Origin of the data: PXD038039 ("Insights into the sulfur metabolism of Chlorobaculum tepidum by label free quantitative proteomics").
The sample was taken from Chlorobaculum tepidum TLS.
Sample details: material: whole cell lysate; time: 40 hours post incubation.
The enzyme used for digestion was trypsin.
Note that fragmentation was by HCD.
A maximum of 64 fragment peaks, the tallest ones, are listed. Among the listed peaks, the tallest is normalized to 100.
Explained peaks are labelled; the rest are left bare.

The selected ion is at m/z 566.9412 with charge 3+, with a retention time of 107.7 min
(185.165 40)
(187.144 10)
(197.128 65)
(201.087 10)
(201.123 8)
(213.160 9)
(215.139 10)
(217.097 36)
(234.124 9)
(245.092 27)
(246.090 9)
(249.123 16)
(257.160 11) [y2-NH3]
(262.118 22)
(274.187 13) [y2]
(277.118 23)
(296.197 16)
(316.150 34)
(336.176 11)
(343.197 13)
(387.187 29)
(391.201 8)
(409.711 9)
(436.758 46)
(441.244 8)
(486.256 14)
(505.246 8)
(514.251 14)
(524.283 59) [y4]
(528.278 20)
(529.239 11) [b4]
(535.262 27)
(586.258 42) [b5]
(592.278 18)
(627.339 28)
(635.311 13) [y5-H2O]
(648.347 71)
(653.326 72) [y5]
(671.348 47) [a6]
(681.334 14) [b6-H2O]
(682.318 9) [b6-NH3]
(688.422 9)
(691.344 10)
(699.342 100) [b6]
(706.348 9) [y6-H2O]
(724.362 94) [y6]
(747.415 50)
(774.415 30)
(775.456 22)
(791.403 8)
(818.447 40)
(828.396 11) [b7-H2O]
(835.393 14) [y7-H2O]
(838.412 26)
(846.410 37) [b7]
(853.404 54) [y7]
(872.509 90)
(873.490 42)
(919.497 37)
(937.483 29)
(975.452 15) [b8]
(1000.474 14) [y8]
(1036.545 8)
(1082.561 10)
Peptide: QREDGLFEAESYVR
ID confidence: near certain
Modified residues: none
Mass error: +0.5 ppm
Share of listed intensity explained: 37%
Cleavages seen: 8 of 13
Protein: Homoserine O-acetyltransferase (metXA, Q8KES7)
Protein positions: 236-249
Taxon: Chlorobaculum tepidum
Precursor neutral mass: 1697.802 Da
Residues the ladder does not order: Q1-D4, S11-Y12, V13-R14